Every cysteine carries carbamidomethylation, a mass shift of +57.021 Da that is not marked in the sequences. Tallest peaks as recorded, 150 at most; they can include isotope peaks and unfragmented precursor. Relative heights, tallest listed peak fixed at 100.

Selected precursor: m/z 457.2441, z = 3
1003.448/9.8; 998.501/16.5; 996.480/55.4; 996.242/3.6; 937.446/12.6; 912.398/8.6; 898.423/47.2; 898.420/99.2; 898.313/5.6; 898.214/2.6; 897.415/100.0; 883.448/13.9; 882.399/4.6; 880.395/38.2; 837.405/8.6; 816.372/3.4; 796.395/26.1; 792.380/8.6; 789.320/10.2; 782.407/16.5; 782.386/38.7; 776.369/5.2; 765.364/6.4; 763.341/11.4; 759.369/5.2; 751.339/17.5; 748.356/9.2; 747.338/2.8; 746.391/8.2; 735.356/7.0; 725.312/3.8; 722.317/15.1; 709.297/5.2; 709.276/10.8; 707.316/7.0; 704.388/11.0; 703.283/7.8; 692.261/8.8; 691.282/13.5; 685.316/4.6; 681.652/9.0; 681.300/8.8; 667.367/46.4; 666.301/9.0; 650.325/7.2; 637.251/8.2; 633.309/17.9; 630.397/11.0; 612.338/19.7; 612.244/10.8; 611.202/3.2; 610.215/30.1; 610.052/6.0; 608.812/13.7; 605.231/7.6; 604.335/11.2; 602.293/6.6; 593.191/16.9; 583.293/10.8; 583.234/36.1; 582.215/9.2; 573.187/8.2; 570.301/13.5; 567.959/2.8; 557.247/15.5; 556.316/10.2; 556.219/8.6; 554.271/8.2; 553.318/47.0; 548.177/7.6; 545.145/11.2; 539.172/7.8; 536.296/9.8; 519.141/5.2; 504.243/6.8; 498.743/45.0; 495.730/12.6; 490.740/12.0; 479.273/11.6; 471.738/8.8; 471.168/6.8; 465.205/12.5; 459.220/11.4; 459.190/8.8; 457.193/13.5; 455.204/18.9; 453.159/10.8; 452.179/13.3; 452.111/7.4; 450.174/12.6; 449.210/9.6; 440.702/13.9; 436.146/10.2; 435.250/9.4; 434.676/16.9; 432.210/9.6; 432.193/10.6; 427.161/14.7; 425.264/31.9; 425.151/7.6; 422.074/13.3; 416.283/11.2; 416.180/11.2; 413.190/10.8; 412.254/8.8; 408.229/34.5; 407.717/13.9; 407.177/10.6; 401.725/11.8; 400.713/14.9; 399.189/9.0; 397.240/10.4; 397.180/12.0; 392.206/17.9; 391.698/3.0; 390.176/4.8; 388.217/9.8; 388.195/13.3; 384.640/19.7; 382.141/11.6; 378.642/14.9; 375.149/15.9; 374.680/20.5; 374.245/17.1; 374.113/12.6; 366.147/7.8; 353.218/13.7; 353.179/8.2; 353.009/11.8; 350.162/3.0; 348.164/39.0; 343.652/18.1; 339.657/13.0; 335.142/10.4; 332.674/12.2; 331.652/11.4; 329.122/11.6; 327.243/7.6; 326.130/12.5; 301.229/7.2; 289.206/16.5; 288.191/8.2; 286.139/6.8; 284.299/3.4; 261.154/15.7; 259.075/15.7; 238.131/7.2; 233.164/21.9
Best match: FLLVDDNQHIR
ID confidence: very high, 99%
Elemental formula: C61H96N18O18 | Precursor error: -3.3 ppm | Share of listed intensity explained: 30% | Backbone bonds with an ion: 7 of 10 | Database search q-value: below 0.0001 | Protein match: Single domain receiver protein CleC (cleC, A0A0H3CBT5) | Residues: 10-20 | Stretches of unproven order: F1-L2, H9-R11
Matched peaks:
425.264 → y3 +HIR
553.318 → y4 +Q
667.367 → y5 +N
782.386 → y6 +D
391.698 → y6 2+
897.415 → y7 +D
449.210 → y7 2+
996.480 → y8 +V
498.743 → y8 2+
261.154 → b2 +FL
374.245 → b3 +L
408.229 → y3-NH3
536.296 → y4-NH3
650.325 → y5-NH3
765.364 → y6-NH3
880.395 → y7-NH3
440.702 → y7-NH3 2+
233.164 → a2
898.420 → y7 iso1

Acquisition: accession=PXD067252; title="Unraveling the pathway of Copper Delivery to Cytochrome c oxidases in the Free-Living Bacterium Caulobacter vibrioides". The material is from Caulobacter vibrioides NA1000. Conditions of this sample: strain: NA1000; material: whole cells. Proteolysis: trypsin. The peptides were measured on timsTOF Pro.